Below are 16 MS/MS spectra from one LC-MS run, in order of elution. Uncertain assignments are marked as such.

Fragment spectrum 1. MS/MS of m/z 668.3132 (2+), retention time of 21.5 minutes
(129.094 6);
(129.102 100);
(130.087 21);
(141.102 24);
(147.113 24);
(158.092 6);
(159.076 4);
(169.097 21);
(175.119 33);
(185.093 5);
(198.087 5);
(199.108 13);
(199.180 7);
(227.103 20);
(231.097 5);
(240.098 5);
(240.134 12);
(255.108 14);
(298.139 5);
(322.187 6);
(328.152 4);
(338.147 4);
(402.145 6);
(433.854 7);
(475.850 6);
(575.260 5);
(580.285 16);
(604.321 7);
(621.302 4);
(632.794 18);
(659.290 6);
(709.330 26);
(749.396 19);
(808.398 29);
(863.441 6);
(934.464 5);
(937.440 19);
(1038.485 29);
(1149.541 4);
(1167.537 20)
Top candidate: APETEVEKM[Dioxidation]NR, 80%
Marked peaks:
141.102	a2
158.092	y1-NH3
169.097	b2
175.119	y1
199.108	int(PE-CO)
227.103	int(PE)
231.097	int(ET)
298.139	b3
328.152	int(PET)
575.260	y9-H2O 2+
580.285	y4
632.794	y10 2+
709.330	y5
808.398	y6
937.440	y7
1038.485	y8
1167.537	y9

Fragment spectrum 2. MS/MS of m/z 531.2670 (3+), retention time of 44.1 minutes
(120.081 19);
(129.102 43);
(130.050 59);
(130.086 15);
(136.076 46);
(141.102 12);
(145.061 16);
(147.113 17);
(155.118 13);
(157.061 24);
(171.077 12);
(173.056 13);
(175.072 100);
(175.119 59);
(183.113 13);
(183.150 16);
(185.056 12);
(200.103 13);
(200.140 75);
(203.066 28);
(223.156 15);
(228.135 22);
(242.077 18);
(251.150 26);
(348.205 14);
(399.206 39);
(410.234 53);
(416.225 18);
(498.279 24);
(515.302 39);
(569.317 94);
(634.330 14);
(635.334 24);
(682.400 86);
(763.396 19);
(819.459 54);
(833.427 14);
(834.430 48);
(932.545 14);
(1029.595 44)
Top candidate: DSN[Deamidated]GSTPLHLAVSHR, 90%
Calculated monoisotopic mass: 1590.7750 Da; Protein's organism: Treponema denticola
Marked peaks:
145.061	int(GS)
173.056	int(N[Deamidated]G)
175.072	a2
175.119	y1
185.056	b2-H2O
203.066	b2
223.156	int(LH-CO)
251.150	int(LH)
348.205	int(PLH)
399.206	y3
410.234	y7 2+
498.279	y4
515.302	y9 2+
569.317	y5
682.400	y6
819.459	y7
932.545	y8
1029.595	y9

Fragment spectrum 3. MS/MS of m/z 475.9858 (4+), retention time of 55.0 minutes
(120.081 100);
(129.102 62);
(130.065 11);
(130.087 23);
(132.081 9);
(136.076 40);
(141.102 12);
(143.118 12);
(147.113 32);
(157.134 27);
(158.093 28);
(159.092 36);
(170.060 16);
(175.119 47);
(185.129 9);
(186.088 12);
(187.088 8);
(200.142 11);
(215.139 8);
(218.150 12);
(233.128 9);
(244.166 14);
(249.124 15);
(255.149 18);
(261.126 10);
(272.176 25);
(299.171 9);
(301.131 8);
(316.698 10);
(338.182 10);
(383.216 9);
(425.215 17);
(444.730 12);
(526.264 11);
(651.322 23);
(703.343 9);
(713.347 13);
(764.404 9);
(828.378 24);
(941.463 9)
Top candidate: HYSHILHALDDATSYR isolated at M+2, 90%
Calculated monoisotopic mass: 1897.9071 Da; Protein's organism: Treponema denticola
Marked peaks:
136.076	immonium Y
158.093	y1-NH3
175.119	y1
301.131	b2
338.182	y2
425.215	y3
444.730	b7 2+
526.264	y4

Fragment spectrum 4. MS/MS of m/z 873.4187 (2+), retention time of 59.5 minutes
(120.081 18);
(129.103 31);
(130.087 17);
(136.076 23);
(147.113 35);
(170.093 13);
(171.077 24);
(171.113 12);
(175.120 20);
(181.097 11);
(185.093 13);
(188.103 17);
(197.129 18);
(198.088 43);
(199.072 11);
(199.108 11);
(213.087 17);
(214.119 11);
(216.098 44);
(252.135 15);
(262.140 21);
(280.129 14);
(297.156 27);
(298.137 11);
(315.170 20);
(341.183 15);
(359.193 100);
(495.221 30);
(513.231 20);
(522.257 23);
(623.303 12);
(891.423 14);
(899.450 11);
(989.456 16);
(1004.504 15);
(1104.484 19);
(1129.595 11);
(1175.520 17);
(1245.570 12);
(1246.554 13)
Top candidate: QSVNTFLNAM[Oxidation]TYPDK isolated at M+1, 99%
Calculated monoisotopic mass: 1743.8138 Da; Protein's organism: Treponema denticola
Marked peaks:
120.081	immonium F
129.103	y1-H2O
130.087	y1-NH3
136.076	immonium Y
147.113	y1
185.093	int(PD-CO)
188.103	a2
198.088	b2-H2O
199.072	b2-NH3
213.087	int(PD)
214.119	int(VN)
216.098	b2
262.140	y2
297.156	b3-H2O
298.137	b3-NH3
315.170	b3
341.183	y3-H2O
359.193	y3
513.231	b5-NH3
522.257	y4
623.303	y5
891.423	y8-CH4SO
1004.504	y9-CH4SO

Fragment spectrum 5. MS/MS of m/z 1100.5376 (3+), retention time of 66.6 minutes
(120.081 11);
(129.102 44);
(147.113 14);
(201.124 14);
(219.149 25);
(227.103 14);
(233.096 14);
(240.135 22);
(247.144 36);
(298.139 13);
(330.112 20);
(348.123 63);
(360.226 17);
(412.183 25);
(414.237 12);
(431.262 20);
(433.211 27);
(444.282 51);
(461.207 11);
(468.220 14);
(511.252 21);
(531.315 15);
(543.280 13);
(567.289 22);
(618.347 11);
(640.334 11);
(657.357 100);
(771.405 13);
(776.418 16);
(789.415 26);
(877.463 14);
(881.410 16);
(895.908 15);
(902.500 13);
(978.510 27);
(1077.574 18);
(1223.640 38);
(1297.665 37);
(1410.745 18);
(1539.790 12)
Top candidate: MTDIEKYSAELQN[Deamidated]HEITAPAGAGNVPEANVK isolated at M+1, 70%; alternatively MTDIEKYSAELQ[Deamidated]NHEITAPAGAGNVPEANVK isolated at M+1, 20%
Protein's organism: Treponema denticola
Marked peaks (top candidate):
129.102	y1-H2O
147.113	y1
233.096	b2
240.135	int(APA)
298.139	int(PEA)
330.112	b3-H2O
348.123	b3
360.226	y3
412.183	int(PEAN)
414.237	y4-NH3
431.262	y4
433.211	a4
461.207	b4
468.220	int(PAGAGN)
511.252	int(PEANV)
543.280	y5-NH3
640.334	y6-NH3
657.357	y6
881.410	b7
895.908	b15 2+
1223.640	y13

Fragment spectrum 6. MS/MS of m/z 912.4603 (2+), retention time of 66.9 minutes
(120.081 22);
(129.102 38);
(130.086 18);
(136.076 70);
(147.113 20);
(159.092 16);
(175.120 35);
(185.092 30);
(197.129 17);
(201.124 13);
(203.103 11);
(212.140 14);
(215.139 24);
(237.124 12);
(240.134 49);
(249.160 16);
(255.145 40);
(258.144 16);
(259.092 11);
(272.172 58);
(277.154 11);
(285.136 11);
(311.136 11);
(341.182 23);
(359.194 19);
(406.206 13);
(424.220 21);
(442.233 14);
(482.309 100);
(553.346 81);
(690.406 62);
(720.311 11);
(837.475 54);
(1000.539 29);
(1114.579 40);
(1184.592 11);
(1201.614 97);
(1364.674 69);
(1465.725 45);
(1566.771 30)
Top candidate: GSITTYSNYFHAPIPR, 99%
Calculated monoisotopic mass: 1822.9002 Da; Protein's organism: Treponema denticola
Marked peaks:
120.081	immonium F
136.076	immonium Y
175.120	y1
185.092	int(TT-H2O)
197.129	int(IT-H2O)
201.124	int(SI)
203.103	int(TT)
215.139	int(IT)
240.134	b3-H2O
255.145	y2-NH3
258.144	b3
272.172	y2
285.136	int(FH)
341.182	b4-H2O
359.194	b4
442.233	b5-H2O
482.309	y4
553.346	y5
690.406	y6
837.475	y7
1000.539	y8
1114.579	y9
1184.592	y10-NH3
1201.614	y10
1364.674	y11
1465.725	y12
1566.771	y13

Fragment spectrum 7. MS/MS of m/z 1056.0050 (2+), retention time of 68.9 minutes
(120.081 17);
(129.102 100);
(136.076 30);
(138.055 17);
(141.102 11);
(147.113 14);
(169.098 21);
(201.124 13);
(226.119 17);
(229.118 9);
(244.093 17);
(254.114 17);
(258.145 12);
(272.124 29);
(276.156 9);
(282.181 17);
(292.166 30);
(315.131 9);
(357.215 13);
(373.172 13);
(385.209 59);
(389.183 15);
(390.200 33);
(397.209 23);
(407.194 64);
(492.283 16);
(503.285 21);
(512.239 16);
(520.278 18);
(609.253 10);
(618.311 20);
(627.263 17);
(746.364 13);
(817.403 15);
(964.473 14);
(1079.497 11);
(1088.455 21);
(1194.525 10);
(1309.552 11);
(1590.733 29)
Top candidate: YKDLPALDDDFAQDINEK isolated at M+1, 99%
Calculated monoisotopic mass: 2108.9902 Da; Protein's organism: Treponema denticola
Marked peaks:
120.081	immonium F
129.102	y1-H2O
136.076	immonium Y
141.102	int(PA-CO)
147.113	y1
169.098	int(PA)
201.124	int(DL-CO)
229.118	int(DL)
244.093	int(QD)
258.145	y2-H2O
276.156	y2
282.181	int(LPA)
292.166	b2
315.131	int(AQD)
357.215	int(KDL)
373.172	y3-NH3
389.183	b3-H2O
390.200	y3
397.209	int(DLPA)
407.194	b3
492.283	a4
503.285	y4
512.239	int(PALDD)
520.278	b4
618.311	y5
627.263	int(PALDDD)
746.364	y6
817.403	y7
964.473	y8
1079.497	y9
1194.525	y10
1309.552	y11
1590.733	y14

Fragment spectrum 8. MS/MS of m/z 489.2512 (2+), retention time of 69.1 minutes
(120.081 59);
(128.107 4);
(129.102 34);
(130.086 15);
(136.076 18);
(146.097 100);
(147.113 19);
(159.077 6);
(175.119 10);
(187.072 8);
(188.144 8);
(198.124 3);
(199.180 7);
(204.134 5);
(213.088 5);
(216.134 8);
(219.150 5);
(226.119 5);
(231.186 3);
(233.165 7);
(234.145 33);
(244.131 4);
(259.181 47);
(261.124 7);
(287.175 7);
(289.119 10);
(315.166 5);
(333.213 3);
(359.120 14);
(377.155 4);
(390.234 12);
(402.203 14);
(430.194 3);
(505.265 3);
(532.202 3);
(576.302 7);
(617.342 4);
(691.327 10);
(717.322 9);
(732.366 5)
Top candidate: [Delta:H(2)C(2)]-IFDADGVSK, 90%
Calculated monoisotopic mass: 976.4866 Da; Protein's organism: Treponema denticola
Marked peaks:
120.081	immonium F
129.102	y1-H2O
130.086	y1-NH3
147.113	y1
159.077	int(DA-CO)
187.072	int(DA)
216.134	y2-H2O
234.145	y2
244.131	y5-H2O 2+
259.181	a2
287.175	b2
333.213	y3
359.120	int(DADG)
390.234	y4
402.203	b3
505.265	y5
576.302	y6
691.327	y7

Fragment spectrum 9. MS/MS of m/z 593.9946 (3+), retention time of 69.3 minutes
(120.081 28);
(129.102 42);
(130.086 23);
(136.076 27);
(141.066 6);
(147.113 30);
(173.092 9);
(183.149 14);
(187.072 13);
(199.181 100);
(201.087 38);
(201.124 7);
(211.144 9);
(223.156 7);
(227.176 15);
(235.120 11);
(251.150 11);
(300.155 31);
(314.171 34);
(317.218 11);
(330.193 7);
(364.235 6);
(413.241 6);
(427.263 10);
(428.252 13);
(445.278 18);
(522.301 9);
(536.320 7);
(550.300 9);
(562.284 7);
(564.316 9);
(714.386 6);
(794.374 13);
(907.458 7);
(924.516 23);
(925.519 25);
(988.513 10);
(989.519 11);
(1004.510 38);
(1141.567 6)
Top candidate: IIGELIHPIAM[Dioxidation]DQGLK, 85%
Calculated monoisotopic mass: 1778.9601 Da; Protein's organism: Treponema denticola
Marked peaks:
129.102	y1-H2O
130.086	y1-NH3
147.113	y1
183.149	int(PI-CO)
187.072	int(GE)
199.181	a2
211.144	int(PI)
223.156	int(IH-CO)
227.176	b2
235.120	int(HP)
251.150	int(IH)
300.155	int(IGE)
317.218	y3
364.235	int(LIH)
413.241	b4
428.252	y4-NH3
445.278	y4
562.284	y10-H2O 2+
794.374	y7
907.458	y8
1004.510	y9
1141.567	y10

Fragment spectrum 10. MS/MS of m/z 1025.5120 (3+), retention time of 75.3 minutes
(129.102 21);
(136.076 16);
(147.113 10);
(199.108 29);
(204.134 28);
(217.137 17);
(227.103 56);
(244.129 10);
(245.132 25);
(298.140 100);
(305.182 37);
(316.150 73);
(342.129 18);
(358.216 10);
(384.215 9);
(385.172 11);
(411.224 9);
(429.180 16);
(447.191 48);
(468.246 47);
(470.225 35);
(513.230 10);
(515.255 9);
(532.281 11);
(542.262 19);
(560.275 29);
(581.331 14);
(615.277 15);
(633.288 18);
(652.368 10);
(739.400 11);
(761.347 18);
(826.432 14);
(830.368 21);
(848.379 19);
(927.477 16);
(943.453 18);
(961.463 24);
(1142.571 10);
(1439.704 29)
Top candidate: DSIMLLPEDKYQSIPEASQTSSAIYTGK isolated at M+2, 99%
Calculated monoisotopic mass: 3071.5009 Da; Protein's organism: Treponema denticola
Marked peaks:
129.102	y1-H2O
136.076	immonium Y
147.113	y1
199.108	int(PE-CO)
204.134	y2
217.137	int(IM-CO)
227.103	int(PE)
244.129	int(DK)
245.132	int(IM)
298.140	b3-H2O
305.182	y3
316.150	b3
342.129	int(PED)
358.216	int(IML)
385.172	int(PEAS)
411.224	int(IPEA)
429.180	b4-H2O
447.191	b4
468.246	y4
470.225	int(PEDK)
513.230	int(PEASQ)
532.281	a5
542.262	b5-H2O
560.275	b5
581.331	y5
633.288	int(PEDKY)
652.368	y6
739.400	y7
761.347	int(PEDKYQ)
826.432	y8
927.477	y9
1142.571	b10
1439.704	y14

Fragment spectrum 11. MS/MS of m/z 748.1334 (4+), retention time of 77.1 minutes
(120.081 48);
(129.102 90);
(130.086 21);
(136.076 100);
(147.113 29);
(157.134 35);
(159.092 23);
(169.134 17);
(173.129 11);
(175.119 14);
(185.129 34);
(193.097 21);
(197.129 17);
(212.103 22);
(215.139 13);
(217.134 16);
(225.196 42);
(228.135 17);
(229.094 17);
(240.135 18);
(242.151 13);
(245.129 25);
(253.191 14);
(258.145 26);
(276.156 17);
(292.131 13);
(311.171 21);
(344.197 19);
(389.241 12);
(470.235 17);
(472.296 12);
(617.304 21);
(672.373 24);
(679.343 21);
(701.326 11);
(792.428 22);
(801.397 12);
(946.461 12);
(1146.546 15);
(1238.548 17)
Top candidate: AEKPFVPVNC[Carbamidomethyl]SALVQSLAESEIFGHEK isolated at M+3, 90%
Calculated monoisotopic mass: 2985.4906 Da; Protein's organism: Treponema denticola
Marked peaks:
120.081	immonium F
129.102	y1-H2O
130.086	y1-NH3
147.113	y1
258.145	y2-H2O
276.156	y2
311.171	b3-H2O
344.197	int(PFV)
470.235	y4
472.296	int(KPFV)
617.304	y5
672.373	b6
946.461	y8
1146.546	y10

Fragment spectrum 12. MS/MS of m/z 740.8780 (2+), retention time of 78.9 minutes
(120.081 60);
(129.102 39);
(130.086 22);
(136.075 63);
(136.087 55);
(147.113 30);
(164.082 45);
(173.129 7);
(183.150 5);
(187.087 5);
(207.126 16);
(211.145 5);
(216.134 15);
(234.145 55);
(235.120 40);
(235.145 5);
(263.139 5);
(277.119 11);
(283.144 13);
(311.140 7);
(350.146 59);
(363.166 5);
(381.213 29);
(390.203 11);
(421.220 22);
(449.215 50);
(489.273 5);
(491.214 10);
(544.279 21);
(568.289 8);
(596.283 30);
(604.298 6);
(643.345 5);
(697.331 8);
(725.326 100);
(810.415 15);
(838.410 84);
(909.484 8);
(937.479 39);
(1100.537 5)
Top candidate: [Delta:H(2)C(2)]-HADVFELVYFSK, 85%
Calculated monoisotopic mass: 1479.7398 Da; Protein's organism: Treponema denticola
Marked peaks:
120.081	immonium F
129.102	y1-H2O
130.086	y1-NH3
136.075	immonium Y
136.087	a1
147.113	y1
164.082	b1
207.126	a2
216.134	y2-H2O
234.145	y2
235.120	b2
235.145	int(VY-CO)
263.139	int(VY)
277.119	int(FE)
283.144	int(YF-CO)
311.140	int(YF)
350.146	b3
363.166	b6 2+
381.213	y3
390.203	int(FEL)
421.220	a4
449.215	b4
489.273	int(VFEL)
491.214	int(DVFE)
544.279	y4
568.289	a5
596.283	b5
643.345	y5
697.331	a6
725.326	b6
810.415	a7
838.410	b7
909.484	a8
937.479	b8
1100.537	b9

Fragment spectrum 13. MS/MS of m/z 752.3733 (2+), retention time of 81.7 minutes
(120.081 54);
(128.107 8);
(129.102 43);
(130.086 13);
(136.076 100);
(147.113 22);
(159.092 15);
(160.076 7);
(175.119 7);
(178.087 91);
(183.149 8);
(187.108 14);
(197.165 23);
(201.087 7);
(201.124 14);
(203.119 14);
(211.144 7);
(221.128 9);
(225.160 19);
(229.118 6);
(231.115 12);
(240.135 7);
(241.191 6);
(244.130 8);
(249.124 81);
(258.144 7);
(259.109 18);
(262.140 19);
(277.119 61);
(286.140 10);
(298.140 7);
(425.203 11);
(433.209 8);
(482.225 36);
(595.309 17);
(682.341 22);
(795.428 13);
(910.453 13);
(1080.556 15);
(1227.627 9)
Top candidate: [Acetyl]-YAFGLDLSLGYDK, 85%
Calculated monoisotopic mass: 1502.7293 Da; Protein's organism: Treponema denticola
Marked peaks:
120.081	immonium F
129.102	y1-H2O
130.086	y1-NH3
136.076	immonium Y
147.113	y1
178.087	a1
201.124	int(LS)
229.118	int(LD)
240.135	int(SLG-H2O)
244.130	y2-H2O
249.124	a2
258.144	int(SLG)
259.109	b2-H2O
262.140	y2
277.119	b2
286.140	int(GLD)
425.203	y3
433.209	int(FGLD)
482.225	y4
595.309	y5
682.341	y6
795.428	y7
910.453	y8
1080.556	y10
1227.627	y11

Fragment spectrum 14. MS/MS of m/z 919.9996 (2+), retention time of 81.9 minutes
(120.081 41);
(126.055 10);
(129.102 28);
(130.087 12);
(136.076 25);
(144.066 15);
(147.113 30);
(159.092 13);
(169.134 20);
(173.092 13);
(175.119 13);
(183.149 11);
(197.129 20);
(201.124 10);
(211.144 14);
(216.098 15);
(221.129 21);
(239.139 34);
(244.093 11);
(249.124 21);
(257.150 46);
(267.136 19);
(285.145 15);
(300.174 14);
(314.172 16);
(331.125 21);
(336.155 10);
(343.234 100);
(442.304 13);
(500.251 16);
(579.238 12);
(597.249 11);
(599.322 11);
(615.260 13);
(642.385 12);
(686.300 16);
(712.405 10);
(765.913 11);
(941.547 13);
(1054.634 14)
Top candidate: [Acetyl]-ELSQDAVLWIEAVPVK, 85%
Calculated monoisotopic mass: 1837.9826 Da; Protein's organism: Treponema denticola
Marked peaks:
129.102	y1-H2O
130.087	y1-NH3
144.066	a1
147.113	y1
159.092	immonium W
169.134	int(VP-CO)
197.129	int(VP)
201.124	int(LS)
216.098	int(SQ)
244.093	int(QD)
257.150	a2
267.136	b2-H2O
285.145	b2
300.174	int(LW)
314.172	int(IEA)
331.125	int(SQD)
343.234	y3
442.304	y4
500.251	int(WIEA)
597.249	b5-H2O
615.260	b5
642.385	y6
686.300	b6
941.547	y8
1054.634	y9

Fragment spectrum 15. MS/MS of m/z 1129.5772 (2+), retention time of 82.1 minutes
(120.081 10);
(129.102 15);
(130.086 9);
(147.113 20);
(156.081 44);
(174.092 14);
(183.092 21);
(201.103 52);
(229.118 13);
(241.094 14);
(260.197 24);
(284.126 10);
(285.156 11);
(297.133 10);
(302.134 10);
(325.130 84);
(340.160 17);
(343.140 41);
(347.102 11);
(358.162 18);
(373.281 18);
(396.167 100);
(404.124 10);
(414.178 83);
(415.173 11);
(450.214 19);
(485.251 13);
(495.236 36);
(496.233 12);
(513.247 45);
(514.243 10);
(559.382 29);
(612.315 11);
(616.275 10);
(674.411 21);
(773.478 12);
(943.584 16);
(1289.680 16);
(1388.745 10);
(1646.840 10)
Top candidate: [Acetyl]-WNAVVEEVC[Carbamidomethyl]GEGLVDSVILK, 90%
Calculated monoisotopic mass: 2257.1300 Da; Protein's organism: Treponema denticola
Marked peaks:
129.102	y1-H2O
130.086	y1-NH3
147.113	y1
201.103	a1
229.118	int(VE)
260.197	y2
284.126	int(VDS-H2O)
285.156	int(NAV)
302.134	int(VDS)
325.130	b2-H2O
343.140	b2
347.102	int(C[Carbamidomethyl]GE)
358.162	int(VEE)
373.281	y3
396.167	b3-H2O
404.124	int(C[Carbamidomethyl]GEG)
414.178	b3
485.251	a4
495.236	b4-H2O
513.247	b4
559.382	y5
612.315	b5
674.411	y6
773.478	y7
943.584	y9
1289.680	y12
1388.745	y13
1646.840	y15

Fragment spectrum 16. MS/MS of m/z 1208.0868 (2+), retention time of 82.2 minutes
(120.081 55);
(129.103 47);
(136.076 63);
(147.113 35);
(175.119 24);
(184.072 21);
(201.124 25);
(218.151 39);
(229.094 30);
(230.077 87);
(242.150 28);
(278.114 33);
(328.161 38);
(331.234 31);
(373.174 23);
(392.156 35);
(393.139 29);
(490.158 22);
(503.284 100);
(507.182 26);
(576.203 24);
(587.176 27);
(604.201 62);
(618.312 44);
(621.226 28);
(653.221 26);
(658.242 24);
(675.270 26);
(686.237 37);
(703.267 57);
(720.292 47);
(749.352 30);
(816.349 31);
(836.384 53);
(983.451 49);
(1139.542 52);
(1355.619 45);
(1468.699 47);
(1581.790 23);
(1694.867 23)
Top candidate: NN[Deamidated]YNNVLIITDGVFSMDGDIAK isolated at M+1, 55%; alternatively NNYN[Deamidated]NVLIITDGVFSMDGDIAK isolated at M+1, 20%; alternatively N[Deamidated]NYNNVLIITDGVFSMDGDIAK isolated at M+1, 10%
Protein's organism: Treponema denticola
Marked peaks (top candidate):
120.081	immonium F
129.103	y1-H2O
136.076	immonium Y
147.113	y1
201.124	y2-NH3
218.151	y2
229.094	int(NN)
230.077	b2
278.114	int(YN)
328.161	int(NNV)
331.234	y3
373.174	int(TDGV)
392.156	int(YNN)
393.139	b3
490.158	b4-NH3
503.284	y5
507.182	b4
604.201	b5-NH3
618.312	y6
621.226	b5
703.267	b6-NH3
720.292	b6
749.352	y7
816.349	b7-NH3
836.384	y8
983.451	y9
1139.542	y11
1355.619	y13
1468.699	y14
1581.790	y15
1694.867	y16

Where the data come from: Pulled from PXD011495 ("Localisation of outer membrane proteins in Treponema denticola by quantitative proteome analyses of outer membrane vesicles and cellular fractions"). The sample is from Treponema denticola ATCC 35405. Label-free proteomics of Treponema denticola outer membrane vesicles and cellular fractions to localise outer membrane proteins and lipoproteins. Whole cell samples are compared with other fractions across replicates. Sample details: strain: ATCC 35405. For digestion, trypsin was used. Recorded with HCD fragmentation (instrument: Q Exactive).